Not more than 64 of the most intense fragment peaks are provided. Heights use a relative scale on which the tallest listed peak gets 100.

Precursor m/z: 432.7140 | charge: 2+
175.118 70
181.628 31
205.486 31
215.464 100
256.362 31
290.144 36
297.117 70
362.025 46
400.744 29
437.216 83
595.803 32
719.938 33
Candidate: EGQLFDR
Estimated probability: 0.90
PTMs: none
Theoretical neutral mass: 863.4137 Da
Share of listed intensity explained: 44%
Backbone bonds with an ion: 3 of 6
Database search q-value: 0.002
Source protein: Threonine--tRNA ligase (thrS, P9WFT5)
Position in protein: 143-149
Species: Mycobacterium tuberculosis
Precursor neutral mass: 863.413 Da
Residues whose order the peaks leave open: E1-L4
Ions assigned:
ion	m/z
y1	175.12
y2	290.14
y3	437.22
b3-H2O	297.12

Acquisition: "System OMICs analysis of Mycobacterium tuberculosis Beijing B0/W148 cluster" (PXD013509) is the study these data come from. organism=Mycobacterium tuberculosis. Conditions of this sample: material: cells; medium: Middlebrook 7H9 with OADC; extract: whole-cell lysate, in-gel trypsin digest. The proteins were cleaved with trypsin. Recorded on Q Exactive.